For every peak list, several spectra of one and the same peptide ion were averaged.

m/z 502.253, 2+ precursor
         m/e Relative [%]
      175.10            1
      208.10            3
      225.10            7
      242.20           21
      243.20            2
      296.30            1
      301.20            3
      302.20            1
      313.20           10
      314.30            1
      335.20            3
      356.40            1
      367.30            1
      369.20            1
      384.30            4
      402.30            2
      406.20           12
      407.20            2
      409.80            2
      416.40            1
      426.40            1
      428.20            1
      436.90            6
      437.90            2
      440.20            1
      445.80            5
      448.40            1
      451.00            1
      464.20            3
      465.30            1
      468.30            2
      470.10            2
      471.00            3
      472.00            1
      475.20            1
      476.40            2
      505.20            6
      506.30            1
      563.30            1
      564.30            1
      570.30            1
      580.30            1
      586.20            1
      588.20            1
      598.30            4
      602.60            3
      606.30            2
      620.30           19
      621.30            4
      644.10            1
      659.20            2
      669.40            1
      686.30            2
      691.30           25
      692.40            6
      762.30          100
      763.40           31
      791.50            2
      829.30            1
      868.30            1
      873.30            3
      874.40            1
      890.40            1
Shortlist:
#1 LQAADVAC(+57.02)R | 0.99
Modifications: carbamidomethylation on C8; Elemental formula: C40H70N14O14S; Calculated mass: 1002.4917 Da; Organism: Escherichia coli; Order taken from the database: C8-R9
Ion assignments: b2-NH3 225.10 | b2 242.20 | b3 313.20 | y2 335.20 | b4 384.30 | y3 406.20 | y3 M+1 407.20 | y8²⁺ 445.80 | y4 505.20 | y4 M+1 506.30 | b6 598.30 | y5 620.30 | y5 M+1 621.30 | y6 691.30 | y6 M+1 692.40 | y7 762.30 | y7 M+1 763.40

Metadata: The sample originates from Escherichia coli. Fragmentation = CID. Fragment tolerance: 0.5 m/z.